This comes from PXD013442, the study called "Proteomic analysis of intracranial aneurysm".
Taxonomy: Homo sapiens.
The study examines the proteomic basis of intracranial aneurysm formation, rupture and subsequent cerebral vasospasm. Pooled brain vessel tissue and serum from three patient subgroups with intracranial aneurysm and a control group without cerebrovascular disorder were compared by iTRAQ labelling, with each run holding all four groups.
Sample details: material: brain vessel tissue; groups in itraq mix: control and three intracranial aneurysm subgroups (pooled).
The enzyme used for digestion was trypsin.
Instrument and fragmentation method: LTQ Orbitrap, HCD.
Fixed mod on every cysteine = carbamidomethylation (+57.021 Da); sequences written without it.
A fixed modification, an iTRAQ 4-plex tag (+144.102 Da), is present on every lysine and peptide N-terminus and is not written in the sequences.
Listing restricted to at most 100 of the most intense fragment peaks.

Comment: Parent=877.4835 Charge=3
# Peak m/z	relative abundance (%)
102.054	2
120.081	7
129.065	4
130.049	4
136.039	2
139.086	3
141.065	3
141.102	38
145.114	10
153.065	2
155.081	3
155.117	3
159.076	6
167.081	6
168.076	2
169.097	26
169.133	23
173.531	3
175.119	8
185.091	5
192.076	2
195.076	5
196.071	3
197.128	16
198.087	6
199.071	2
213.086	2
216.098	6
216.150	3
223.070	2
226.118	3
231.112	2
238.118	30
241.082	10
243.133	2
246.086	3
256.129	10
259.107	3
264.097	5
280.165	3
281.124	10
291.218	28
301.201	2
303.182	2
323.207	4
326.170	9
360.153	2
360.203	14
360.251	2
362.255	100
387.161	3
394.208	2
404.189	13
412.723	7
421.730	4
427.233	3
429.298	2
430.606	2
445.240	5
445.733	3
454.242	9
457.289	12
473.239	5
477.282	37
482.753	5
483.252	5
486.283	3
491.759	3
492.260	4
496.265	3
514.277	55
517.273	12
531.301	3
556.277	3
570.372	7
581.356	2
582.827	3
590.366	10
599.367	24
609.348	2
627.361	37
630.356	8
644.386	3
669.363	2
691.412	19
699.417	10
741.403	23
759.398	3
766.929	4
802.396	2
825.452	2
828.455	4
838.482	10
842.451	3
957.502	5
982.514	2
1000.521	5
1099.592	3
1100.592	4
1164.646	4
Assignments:
ion	m/z
y1	291.218
y2	362.255
y3	477.282
y4	590.366
y5	691.412
y6	838.482
y22^2	1164.646
b1	216.150
b2	303.182
b3	360.203
b5	514.277
b6	627.361
b7	741.403
b8	842.451
b10	1000.521
b11	1099.592
y10-NH3^2	630.356
b5-H2O	496.265
b6-H2O	609.348
b10-H2O	982.514
a5	486.283
a6	599.367
int TG-H2O	141.065
int PA-CO	141.102
int GP	155.081
int TG	159.076
int PA	169.097
int VP-CO	169.133
int VP	197.128
int NT-H2O	198.087
int NT	216.098
int PAS-H2O	238.118
int PAS	256.129
int PVE	326.170
int PVEF	473.239
immonium E	102.054
immonium F	120.081
b11 13C	1100.592
Likeliest peptide: ASGPGLNTTGVPASLPVEFTIDAK (confident, 99%)
Modifications: only the fixed ones; Precursor error: +3.0 ppm; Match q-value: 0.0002; Measured neutral mass: 2629.429 Da; Order not shown by the fragments: P4-G5, T9-G10, P12-E18